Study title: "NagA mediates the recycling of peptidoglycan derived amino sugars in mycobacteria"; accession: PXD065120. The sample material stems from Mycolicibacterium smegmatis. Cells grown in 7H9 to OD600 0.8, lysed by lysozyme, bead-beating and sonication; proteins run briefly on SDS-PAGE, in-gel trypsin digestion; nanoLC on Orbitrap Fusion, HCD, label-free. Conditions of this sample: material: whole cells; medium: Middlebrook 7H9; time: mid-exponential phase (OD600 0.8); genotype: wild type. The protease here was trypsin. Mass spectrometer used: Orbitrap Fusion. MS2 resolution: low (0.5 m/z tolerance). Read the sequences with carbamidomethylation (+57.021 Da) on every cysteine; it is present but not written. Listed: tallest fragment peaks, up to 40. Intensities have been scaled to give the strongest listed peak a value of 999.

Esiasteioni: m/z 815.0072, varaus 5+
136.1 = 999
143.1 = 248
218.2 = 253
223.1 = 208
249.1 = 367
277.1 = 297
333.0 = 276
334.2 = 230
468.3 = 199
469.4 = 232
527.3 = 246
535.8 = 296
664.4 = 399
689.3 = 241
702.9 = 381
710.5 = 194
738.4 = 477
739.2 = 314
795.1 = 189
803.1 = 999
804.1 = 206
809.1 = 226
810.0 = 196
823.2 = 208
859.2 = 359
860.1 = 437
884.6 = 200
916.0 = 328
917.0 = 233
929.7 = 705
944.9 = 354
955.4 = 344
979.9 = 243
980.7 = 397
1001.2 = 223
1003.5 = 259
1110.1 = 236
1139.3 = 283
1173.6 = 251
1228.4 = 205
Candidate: YLLHM[+15.9949]GQSGIGLPDESYFRDEQHAEILAGYPVHIAK 0.90
Molecular formula: C184H276N48O55S
Monoisotopic mass: 4069.9996 Da
Matched intensity: 33%
Observed mass: 4070.000 Da
Peak assignments: 136.1 -> Y immonium, 218.2 -> y2, 249.1 -> a2, 277.1 -> b2, 333.0 -> y6(2+), 468.3 -> y4, 527.3 -> b4, 664.4 -> y6, 809.1 -> b21(3+), 884.6 -> y8, 955.4 -> y9, 1003.5 -> b9, 1173.6 -> b11